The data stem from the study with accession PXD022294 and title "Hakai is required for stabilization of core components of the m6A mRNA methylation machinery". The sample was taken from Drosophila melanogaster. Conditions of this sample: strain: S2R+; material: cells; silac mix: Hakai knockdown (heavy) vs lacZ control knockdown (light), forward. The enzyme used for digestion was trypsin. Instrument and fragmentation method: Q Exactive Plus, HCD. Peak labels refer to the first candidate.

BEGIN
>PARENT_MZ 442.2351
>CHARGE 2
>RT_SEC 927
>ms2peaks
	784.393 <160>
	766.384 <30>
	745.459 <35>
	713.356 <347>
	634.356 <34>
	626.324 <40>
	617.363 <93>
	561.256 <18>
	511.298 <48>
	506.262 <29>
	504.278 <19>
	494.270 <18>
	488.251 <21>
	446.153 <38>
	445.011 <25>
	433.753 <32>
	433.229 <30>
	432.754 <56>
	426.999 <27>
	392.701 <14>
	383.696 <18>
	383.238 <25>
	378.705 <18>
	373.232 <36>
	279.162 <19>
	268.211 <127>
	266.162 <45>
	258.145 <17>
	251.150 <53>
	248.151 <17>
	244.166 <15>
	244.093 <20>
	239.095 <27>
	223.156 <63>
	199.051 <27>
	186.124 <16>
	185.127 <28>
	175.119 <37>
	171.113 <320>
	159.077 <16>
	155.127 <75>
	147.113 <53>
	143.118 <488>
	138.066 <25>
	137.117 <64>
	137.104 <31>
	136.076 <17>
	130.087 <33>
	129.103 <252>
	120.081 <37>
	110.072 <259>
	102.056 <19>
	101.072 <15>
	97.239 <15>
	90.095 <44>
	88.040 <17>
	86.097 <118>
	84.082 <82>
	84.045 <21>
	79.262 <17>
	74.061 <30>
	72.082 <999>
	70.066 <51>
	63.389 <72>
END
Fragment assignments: 155.127 -> y1, 268.211 -> y2, 383.238 -> y3, 511.298 -> y4, 626.324 -> y5, 713.356 -> y6, 784.393 -> y7, 392.701 -> y7^2+, 171.113 -> b2, 258.145 -> b3, 137.117 -> y1-18, 494.270 -> y4-17, 766.384 -> y7-18, 383.696 -> y7-18^2+, 143.118 -> a2, 433.229 -> p-18^2+, 159.077 -> internal AS, 244.093 -> internal DQ, 446.153 -> internal SDQD, 72.082 -> immonium V, 84.045 -> immonium Q-17, 86.097 -> immonium L/I, 88.040 -> immonium D, 101.072 -> immonium Q
Leading candidate: VASDQDLK(+8)
Probability correct: 99%
Runners-up: none close
Calculated monoisotopic mass: 882.4538 Da
Precursor error: +2.1 ppm
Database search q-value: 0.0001
Protein match: Sorting nexin 6, isoform B (Snx6, M9NDI3)
Position in protein: 327-334
Organism: Drosophila melanogaster
Observed mass: 882.456 Da